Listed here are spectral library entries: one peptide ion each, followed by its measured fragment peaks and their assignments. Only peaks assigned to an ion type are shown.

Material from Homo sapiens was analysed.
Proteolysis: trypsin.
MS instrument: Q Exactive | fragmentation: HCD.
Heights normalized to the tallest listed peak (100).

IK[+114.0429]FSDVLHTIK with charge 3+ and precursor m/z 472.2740
110.072, 72 "immonium H"; 120.081, 100 "immonium F"; 129.103, 76 "y1-H2O"; 130.087, 47 "y1-NH3"; 147.113, 51 "y1"; 185.165, 13 "int VL-CO"
187.145, 14 "int TI-CO"; 197.128, 7 "int TI-H2O"; 207.113, 22 "int FS-CO"; 213.160, 5 "int VL"; 215.140, 12 "int TI"; 221.104, 7 "int HT-H2O"
223.155, 4 "int LH-CO"; 235.108, 11 "int FS"; 239.114, 29 "int HT"; 240.650, 5 "y4-H2O^2+"; 242.187, 6 "y2-H2O"; 243.147, 10 "b3-H2O^2+"
249.656, 17 "y4^2+"; 251.151, 16 "int LH"; 260.198, 12 "y2"; 297.193, 8 "y5-H2O^2+"; 302.135, 6 "int SDV"; 306.198, 13 "y5^2+"
332.124, 6 "int FSD-H2O"; 334.188, 11 "int LHT-H2O"; 339.204, 6 "b2-NH3"; 350.136, 11 "int FSD"; 352.199, 21 "int LHT"; 355.733, 5 "y6^2+"
356.230, 16 "b2"; 361.245, 33 "y3"; 362.219, 6 "int K[+114.0429]F-CO"; 390.214, 8 "int K[+114.0429]F"; 456.764, 4 "y8^2+"; 480.294, 18 "y4-H2O"
498.305, 37 "y4"; 503.297, 6 "b3"; 527.787, 4 "b8^2+"; 530.297, 10 "y9^2+"; 569.303, 4 "b9-H2O^2+"; 569.807, 5 "b9-H2O^2+ isotope"
593.377, 4 "y5-H2O"; 611.389, 26 "y5"; 705.360, 11 "b5"; 710.458, 9 "y6"; 804.430, 9 "b6"; 825.486, 10 "y7"
894.506, 4 "y8-H2O"; 912.518, 19 "y8"; 917.510, 6 "b7"; 1059.586, 5 "y9"
Match probability: 99%